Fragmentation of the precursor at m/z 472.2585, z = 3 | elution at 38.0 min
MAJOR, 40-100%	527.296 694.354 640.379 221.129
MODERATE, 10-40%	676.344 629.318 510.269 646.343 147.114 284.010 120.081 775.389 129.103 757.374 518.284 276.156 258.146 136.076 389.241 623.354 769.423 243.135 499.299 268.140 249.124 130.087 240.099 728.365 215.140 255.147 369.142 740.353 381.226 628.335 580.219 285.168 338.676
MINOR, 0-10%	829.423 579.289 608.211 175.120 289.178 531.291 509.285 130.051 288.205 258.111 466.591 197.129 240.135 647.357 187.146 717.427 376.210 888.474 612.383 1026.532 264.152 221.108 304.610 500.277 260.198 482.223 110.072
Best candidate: QRLELEQEIEK
Probability: 0.99
Lower-ranked matches: -
Modified residues: none | Monoisotopic mass: 1413.7464 Da | Error: +5.2 ppm | Explained intensity: 61% | Bonds covered: 8 of 10 | Source protein: Ninein (NIN, Q8N4C6)
Annotation: 129.103 (y1-H2O), 130.087 (y1-NH3), 147.114 (y1), 215.140 (internal LE-CO), 240.099 (internal EQ-H2O), 243.135 (internal LE), 255.147 (b4-H2O++), 258.111 (internal EQ), 258.146 (y2-H2O), 264.152 (b4++), 268.140 (b2-NH3), 276.156 (y2), 285.168 (b2), 376.210 (b6-H2O++), 381.226 (b3-NH3), 389.241 (y3), 499.299 (a4), 500.277 (y4-H2O), 509.285 (b4-H2O), 510.269 (b4-NH3), 518.284 (y4), 527.296 (b4), 612.383 (a5), 623.354 (b5-NH3), 628.335 (y5-H2O), 629.318 (y5-NH3), 640.379 (b5), 646.343 (y5), 757.374 (y6-H2O), 769.423 (b6), 775.389 (y6), 888.474 (y7), 1026.532 (b8)

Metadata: The sample is from Homo sapiens. The proteins were cleaved with trypsin. Peptides were fragmented with HCD.